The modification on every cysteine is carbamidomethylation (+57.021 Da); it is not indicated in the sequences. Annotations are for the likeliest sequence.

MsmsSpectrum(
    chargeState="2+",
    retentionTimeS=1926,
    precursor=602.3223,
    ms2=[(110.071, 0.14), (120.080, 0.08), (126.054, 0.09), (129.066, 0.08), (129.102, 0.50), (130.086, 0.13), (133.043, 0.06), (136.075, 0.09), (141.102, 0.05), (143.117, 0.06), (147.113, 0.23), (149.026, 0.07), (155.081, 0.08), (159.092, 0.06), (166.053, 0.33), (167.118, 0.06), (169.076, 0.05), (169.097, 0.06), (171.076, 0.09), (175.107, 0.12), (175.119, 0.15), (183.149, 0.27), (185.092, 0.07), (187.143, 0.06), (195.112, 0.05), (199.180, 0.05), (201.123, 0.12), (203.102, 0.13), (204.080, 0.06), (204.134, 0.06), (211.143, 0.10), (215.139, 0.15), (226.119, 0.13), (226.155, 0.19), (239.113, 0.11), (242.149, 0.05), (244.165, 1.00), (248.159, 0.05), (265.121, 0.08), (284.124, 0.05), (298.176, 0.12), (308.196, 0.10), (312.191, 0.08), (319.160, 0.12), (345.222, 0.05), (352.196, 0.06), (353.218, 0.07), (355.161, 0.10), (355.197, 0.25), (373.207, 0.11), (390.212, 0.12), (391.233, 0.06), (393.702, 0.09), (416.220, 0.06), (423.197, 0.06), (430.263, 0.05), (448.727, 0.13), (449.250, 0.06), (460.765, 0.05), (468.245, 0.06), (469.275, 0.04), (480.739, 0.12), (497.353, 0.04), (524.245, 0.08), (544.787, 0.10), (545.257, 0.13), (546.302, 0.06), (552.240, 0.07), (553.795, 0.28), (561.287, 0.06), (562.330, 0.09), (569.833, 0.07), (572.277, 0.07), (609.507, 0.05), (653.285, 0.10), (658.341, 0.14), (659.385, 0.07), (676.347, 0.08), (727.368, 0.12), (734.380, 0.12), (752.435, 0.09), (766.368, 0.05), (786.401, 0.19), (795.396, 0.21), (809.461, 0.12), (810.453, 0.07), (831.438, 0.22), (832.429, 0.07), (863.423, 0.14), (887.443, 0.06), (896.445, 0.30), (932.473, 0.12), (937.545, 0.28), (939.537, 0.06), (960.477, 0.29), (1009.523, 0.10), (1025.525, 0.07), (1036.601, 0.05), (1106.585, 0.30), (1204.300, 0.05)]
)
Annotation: y1 (147.113) | y2 (244.165) | y3 (373.207) | y5 (545.257) | y6 (658.341) | y7 (795.396) | y8 (896.445) | y8(2+) (448.727) | y9 (1009.523) | y10 (1106.585) | y10(2+) (553.795) | b2 (195.112) | b3 (308.196) | b5 (546.302) | b6 (659.385) | b8 (831.438) | b8(2+) (416.220) | b9 (960.477) | b9(2+) (480.739) | y1-18 (129.102) | y1-17 (130.086) | y2-18 (226.155) | y3-18 (355.197) | y10-18(2+) (544.787) | b4-18 (391.233) | a2 (167.118) | internal-PIT (312.191) | internal-ITH (352.196) | internal-HLGD (423.197) | internal-PITH (449.250) | internal-PITHL (562.330) | H immonium (110.071)
Possible sequences:
1. PPITHLGDEPK, probability 99%
Modified residues: none
Molecular formula: C54H86N14O17
Error: +0.4 ppm
Backbone bonds with an ion: 9 of 10
Residues the ladder does not order: G7-D8

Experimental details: organism=Homo sapiens. Recorded for this sample: clinical group: histologically normal; time: adult; material: urinary bladder; extract: basic reversed-phase peptide fractionation; method: basic reversed-phase fractionation, LTQ Orbitrap Elite; fraction: 23. Fragmentation method: HCD.